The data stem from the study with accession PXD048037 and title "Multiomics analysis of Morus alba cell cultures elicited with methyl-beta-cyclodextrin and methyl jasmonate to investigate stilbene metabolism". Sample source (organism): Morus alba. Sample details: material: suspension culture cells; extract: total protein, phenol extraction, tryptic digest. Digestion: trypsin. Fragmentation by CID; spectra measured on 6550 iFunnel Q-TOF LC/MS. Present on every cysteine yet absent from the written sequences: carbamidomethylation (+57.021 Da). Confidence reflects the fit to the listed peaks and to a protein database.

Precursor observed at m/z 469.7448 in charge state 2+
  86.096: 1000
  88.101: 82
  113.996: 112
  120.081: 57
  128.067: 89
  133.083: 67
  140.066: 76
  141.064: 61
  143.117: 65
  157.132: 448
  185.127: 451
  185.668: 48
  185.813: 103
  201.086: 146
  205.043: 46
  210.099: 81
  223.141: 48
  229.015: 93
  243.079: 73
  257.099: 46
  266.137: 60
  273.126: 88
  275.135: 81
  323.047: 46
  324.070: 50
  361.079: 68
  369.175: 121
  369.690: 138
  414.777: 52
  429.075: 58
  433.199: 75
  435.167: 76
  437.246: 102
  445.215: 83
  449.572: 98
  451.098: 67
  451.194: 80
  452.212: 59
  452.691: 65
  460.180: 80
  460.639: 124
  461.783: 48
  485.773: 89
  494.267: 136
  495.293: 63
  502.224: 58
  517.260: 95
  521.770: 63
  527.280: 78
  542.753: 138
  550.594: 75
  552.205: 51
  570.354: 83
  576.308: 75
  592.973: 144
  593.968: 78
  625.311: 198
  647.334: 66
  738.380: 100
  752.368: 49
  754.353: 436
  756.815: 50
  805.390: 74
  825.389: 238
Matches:
- IAEMGYVR [confident]
Modifications: none; Formula: C41H67N11O12S; Monoisotopic mass: 937.4691 Da; Intensity explained: 47%; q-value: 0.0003; Source protein: DNA sliding clamp PCNA (L484_022083, W9RPL7); Location: 241-248; Neutral mass: 937.475 Da; Order not shown by the fragments: Y6-R8
Ions assigned: 86.10 = imm. L/I, 185.13 = b2, 157.13 = a2, 754.35 = y6, 825.39 = y7, 625.31 = y5, 201.09 = internal-AE, 494.27 = y4, 369.18 = y6-NH3^2, 437.25 = y3, 445.22 = b4, 502.22 = b5